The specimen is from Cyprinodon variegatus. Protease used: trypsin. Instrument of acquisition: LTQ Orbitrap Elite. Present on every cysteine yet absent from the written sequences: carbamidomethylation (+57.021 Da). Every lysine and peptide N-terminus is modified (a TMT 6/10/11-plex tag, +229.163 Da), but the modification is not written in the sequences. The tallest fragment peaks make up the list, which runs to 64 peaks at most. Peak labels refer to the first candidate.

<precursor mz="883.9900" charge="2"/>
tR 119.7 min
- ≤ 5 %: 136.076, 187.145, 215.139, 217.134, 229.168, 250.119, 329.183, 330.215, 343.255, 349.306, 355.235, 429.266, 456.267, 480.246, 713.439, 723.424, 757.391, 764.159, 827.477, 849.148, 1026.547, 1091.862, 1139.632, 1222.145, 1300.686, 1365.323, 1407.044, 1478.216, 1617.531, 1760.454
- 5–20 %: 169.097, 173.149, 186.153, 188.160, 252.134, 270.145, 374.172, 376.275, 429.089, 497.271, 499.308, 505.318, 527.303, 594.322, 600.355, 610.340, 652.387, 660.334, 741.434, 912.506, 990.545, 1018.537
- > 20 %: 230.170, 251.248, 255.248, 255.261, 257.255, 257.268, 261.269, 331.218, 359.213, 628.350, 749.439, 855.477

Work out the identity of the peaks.
136.076 -> immonium Y, 230.170 -> tag ion, 252.134 -> internal PAT-H2O, 270.145 -> internal PAT, 329.183 -> internal TIN, 331.218 -> a_1, 359.213 -> b_1, 374.172 -> internal PFE, 376.275 -> y_1, 456.267 -> b_2, 497.271 -> internal PATIN, 499.308 -> a_3, 505.318 -> y_2, 527.303 -> b_3, 600.355 -> a_4, 610.340 -> b_4-H2O, 628.350 -> b_4, 652.387 -> y_3, 660.334 -> internal PATINY, 713.439 -> a_5, 723.424 -> b_5-H2O, 741.434 -> b_5, 749.439 -> y_4, 827.477 -> a_6, 855.477 -> b_6, 912.506 -> y_5, 990.545 -> a_7, 1018.537 -> b_7, 1026.547 -> y_6, 1139.632 -> y_7

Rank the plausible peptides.
EPATINYPFEK [99%]

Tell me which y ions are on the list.
y1, y2, y3, y4, y5, y6 and y7.

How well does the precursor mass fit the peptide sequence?
The m/z should be 883.9901 in theory, so the error is -0.1 ppm.